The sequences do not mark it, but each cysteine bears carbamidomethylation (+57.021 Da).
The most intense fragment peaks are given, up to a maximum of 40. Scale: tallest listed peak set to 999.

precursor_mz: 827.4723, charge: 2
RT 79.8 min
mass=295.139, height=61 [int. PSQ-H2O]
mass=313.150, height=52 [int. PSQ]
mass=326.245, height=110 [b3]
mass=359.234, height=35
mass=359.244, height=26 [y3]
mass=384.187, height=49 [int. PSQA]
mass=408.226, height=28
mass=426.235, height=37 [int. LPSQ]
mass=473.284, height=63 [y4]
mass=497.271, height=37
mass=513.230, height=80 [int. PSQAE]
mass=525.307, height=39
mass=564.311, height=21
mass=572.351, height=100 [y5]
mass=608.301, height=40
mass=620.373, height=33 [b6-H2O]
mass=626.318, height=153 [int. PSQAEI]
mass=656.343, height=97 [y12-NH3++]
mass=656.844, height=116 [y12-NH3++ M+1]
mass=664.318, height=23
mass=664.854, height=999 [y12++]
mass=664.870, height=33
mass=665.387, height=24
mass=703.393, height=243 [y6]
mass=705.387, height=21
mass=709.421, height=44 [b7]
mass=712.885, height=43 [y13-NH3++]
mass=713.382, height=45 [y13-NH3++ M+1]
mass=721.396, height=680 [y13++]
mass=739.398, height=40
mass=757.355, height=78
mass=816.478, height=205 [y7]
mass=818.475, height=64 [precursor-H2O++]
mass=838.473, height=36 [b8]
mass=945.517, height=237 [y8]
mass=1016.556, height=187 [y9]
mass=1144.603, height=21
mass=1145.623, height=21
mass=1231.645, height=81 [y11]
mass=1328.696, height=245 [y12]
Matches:
  IVLPSQAEIMVNALR (0.99)
Calculated mass: 1652.9284 Da; Mass error: +1.0 ppm; Share of listed intensity explained: 90%; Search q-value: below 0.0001

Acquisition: The analysed material came from Adineta vaga. Conditions of this sample: material: whole animal soluble protein extract. Digestion was done with trypsin. The spectra were recorded on timsTOF Pro.